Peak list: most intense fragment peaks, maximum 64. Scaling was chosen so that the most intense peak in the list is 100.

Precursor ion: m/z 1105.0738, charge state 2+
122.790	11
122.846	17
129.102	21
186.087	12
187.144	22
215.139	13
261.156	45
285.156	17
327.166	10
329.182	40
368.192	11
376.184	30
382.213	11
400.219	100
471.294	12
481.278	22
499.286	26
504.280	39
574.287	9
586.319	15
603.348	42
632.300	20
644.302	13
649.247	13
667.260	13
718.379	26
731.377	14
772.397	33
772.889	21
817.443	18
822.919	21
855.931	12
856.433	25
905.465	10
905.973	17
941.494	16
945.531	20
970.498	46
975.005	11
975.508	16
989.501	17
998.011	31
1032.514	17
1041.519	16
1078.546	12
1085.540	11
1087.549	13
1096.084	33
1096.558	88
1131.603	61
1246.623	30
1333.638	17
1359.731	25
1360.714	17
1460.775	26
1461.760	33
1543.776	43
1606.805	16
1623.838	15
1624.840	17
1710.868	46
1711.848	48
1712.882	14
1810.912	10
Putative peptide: TINAVSYTLDGEKVDVKDNK
P(correct): 99%
Runners-up: -
Modifications: none
Mass error: +2.6 ppm
Intensity explained: 68%
Bond coverage: 16 of 19
Source protein: Glutamine cyclotransferase (Celly_2663, F0R9Y5)
Location: 58-77
Measured neutral mass: 2208.133 Da
Stretches of unproven order: T1-I2, G11-E12, N19-K20
Fragment assignments: 261.16 = y2; 376.18 = y3; 504.28 = y4; 603.35 = y5; 718.38 = y6; 817.44 = y7; 945.53 = y8; 1131.60 = y10; 1246.62 = y11; 1359.73 = y12; 1460.78 = y13; 1623.84 = y14; 1710.87 = y15; 855.93 = y15++; 905.47 = y16++; 998.01 = y18++; 215.14 = b2; 329.18 = b3; 400.22 = b4; 499.29 = b5; 586.32 = b6; 1078.55 = b10; 1606.81 = b15; 975.01 = b18++; 129.10 = y1-H2O; 989.50 = y18-NH3++; 382.21 = b4-H2O; 481.28 = b5-H2O; 731.38 = b7-H2O; 187.14 = a2; 471.29 = a5; 1096.08 = p-H2O++; 1096.56 = p-NH3++; 186.09 = internal NA; 285.16 = internal NAV; 856.43 = y15++ isotope; 905.97 = y16++ isotope; 975.51 = b18++ isotope; 1624.84 = y14 isotope

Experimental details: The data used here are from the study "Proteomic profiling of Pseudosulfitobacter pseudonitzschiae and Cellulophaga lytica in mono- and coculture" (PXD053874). Organisms in this study: Cellulophaga lytica and Pseudosulfitobacter pseudonitzschiae. Cells harvested from RMAR agar plates, lysed in SDS/DTT buffer by sonication, digested using protein aggregation capture on microparticles; nano-LC (nLC1000) Orbitrap Exploris 480 data-dependent MS/MS, label-free quantification with MaxQuant. The sample: material: cells from agar colonies; medium: RMAR agar (1.2% agar). The proteins were cleaved with trypsin. The spectra come from Orbitrap Exploris 480, and fragmentation was by HCD.